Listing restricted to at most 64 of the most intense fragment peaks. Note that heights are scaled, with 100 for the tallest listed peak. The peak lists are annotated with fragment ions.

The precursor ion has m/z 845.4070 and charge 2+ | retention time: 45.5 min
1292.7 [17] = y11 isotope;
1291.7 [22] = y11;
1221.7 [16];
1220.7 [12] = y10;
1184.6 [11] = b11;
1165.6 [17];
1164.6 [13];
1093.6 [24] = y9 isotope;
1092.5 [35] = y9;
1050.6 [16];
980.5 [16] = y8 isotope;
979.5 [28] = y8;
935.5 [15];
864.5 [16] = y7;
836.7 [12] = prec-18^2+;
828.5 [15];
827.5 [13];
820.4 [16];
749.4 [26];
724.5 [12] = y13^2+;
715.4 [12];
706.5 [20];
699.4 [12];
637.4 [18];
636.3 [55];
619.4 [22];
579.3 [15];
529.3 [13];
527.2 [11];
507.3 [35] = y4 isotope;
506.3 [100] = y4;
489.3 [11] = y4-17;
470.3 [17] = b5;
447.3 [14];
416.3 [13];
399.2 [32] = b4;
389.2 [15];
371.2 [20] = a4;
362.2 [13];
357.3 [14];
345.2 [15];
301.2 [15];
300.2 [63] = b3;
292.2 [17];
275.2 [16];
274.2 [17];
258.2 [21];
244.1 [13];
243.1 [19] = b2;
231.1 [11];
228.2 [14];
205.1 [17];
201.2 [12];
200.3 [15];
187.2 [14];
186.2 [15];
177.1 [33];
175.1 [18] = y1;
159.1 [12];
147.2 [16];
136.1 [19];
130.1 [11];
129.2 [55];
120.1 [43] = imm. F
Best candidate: (+42.01)-AEGVAKLDENDPSFR
Confidence: near certain
Error: -0.7 ppm | Share of listed intensity explained: 43% | Backbone bonds with an ion: 9 of 14 | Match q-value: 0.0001 | Order not fixed by the main ion series: A1-E2, E9-D11, P12-F14

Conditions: Sampled organism(s): Exaiptasia diaphana. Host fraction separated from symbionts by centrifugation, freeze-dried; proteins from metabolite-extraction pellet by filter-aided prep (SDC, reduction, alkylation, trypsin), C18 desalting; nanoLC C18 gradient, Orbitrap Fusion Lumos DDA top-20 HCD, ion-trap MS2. Proteins were subjected to digestion with trypsin. Acquired on Orbitrap Fusion Lumos with HCD. Fragment tolerance: 0.5 m/z.